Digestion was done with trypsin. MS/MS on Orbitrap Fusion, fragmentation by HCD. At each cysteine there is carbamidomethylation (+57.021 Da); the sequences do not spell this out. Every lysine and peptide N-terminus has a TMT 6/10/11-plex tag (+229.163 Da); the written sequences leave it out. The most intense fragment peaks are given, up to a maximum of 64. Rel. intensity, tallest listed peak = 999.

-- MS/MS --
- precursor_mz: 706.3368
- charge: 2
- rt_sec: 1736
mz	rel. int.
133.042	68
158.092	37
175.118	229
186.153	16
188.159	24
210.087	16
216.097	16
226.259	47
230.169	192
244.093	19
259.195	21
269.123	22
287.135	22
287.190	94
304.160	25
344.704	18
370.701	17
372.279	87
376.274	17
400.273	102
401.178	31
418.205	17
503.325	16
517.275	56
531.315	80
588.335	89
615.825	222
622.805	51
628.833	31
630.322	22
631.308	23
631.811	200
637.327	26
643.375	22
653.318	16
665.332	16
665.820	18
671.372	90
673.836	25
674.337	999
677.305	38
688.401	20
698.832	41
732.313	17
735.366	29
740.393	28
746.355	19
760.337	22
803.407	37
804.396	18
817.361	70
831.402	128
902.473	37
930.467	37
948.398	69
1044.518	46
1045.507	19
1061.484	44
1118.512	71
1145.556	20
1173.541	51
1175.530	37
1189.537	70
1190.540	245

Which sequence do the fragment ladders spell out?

The precursor ion at m/z 706.3368 carries charge 2+, so its neutral mass is 1410.659 Da.

y series, read from the C-terminus, beginning at water plus a proton (19.018):
y1 175.118: +156.100 = R
y2 304.160: +129.042 = E
y3 418.205: +114.045 = N
y4 517.275: +99.070 = V
y5 677.305: +160.030 = C(+57.02)
From the end of the y ladder to the whole peptide (MH+): 734.36 = a gap, not read here

b series, reading in from the N-terminus, initial value a proton (1.007):
b1 287.190: +286.183 = G with the terminal +229.16
b2 400.273: +113.083 = L/I
b3 531.315: +131.042 = M
b4 588.335: +57.020 = G
b5 735.366: +147.031 = M(+15.99)

The peptide in the match is GLMGM[Oxidation]CVNER, at 1410.662 Da by calculation. The masses do not tell L from I, so that choice is not read from the ladders.

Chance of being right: 99%
Assigned peaks: 133.042 immonium C(cam), 158.092 y1-NH3, 175.118 y1, 230.169 intact tag, 259.195 a1, 287.135 y2-NH3, 287.190 b1, 304.160 y2, 372.279 a2, 400.273 b2, 401.178 y3-NH3, 418.205 y3, 503.325 a3, 517.275 y4, 531.315 b3, 588.335 b4, 671.372 b5-CH4SO, 674.337 prec-CH4SO²⁺, 677.305 y5, 735.366 b5, 760.337 y6-CH4SO, 817.361 y7-CH4SO, 831.402 b6-CH4SO, 930.467 b7-CH4SO, 948.398 y8-CH4SO, 1044.518 b8-CH4SO, 1061.484 y9-CH4SO